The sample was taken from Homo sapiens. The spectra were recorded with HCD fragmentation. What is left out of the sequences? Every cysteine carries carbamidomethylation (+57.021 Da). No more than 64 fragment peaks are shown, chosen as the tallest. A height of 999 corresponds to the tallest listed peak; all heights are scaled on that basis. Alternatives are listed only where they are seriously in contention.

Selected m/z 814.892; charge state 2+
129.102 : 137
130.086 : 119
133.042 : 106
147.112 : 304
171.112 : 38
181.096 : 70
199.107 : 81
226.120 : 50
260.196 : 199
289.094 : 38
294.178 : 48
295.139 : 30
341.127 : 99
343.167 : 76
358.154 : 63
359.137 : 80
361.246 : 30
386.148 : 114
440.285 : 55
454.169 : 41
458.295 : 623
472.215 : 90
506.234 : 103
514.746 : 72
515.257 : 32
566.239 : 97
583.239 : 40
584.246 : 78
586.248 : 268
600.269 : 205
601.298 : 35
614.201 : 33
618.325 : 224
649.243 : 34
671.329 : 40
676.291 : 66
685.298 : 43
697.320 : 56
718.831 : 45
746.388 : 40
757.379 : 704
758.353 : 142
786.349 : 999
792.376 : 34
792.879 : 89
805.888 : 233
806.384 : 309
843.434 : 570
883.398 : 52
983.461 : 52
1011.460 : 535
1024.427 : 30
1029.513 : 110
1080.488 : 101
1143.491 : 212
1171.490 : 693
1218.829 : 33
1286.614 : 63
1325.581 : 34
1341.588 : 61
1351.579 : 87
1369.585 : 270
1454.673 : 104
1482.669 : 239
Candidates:
* DAREQWPQCPTIK, firm
Formula: C70H109N21O22S
Theoretical neutral mass: 1627.7777 Da
From protein: Cathepsin B (CTSB, P07858)
Protein's organism: Homo sapiens
Precursor neutral mass: 1627.769 Da
Order not fixed by the main ion series: A2-R3
Identified fragments:
  786.349 b6
  757.379 y12++
  1171.490 b9
  458.295 y4
  843.434 y7
  1011.460 b8
  806.384 p-NH3++
  147.112 y1
  1369.585 b11
  586.248 b9++
  1482.669 b12
  805.888 p-H2O++
  618.325 y5
  1143.491 a9
  600.269 b5
  260.196 y2
  758.353 a6
  129.102 y1-H2O
  130.086 y1-NH3
  386.148 internal PQC
  1029.513 y8
  133.042 immonium C(cam)
  1454.673 a12
  506.234 b8++
  341.127 internal CPT-H2O
  472.215 b4
  1351.579 b11-H2O
  199.107 internal PT
  359.137 internal CPT
  584.246 internal PQCPT
  343.167 b3
  181.096 internal PT-H2O
  676.291 b11-H2O++
  1286.614 y10
  1341.588 a11
  440.285 y4-H2O
  983.461 a8
  883.398 b7
  226.120 internal PQ
  685.298 b11++
  583.239 b5-NH3
  746.388 y6
  289.094 internal QC
  171.112 internal PT-CO
  601.298 y5-NH3
  515.257 y8++
  361.246 y3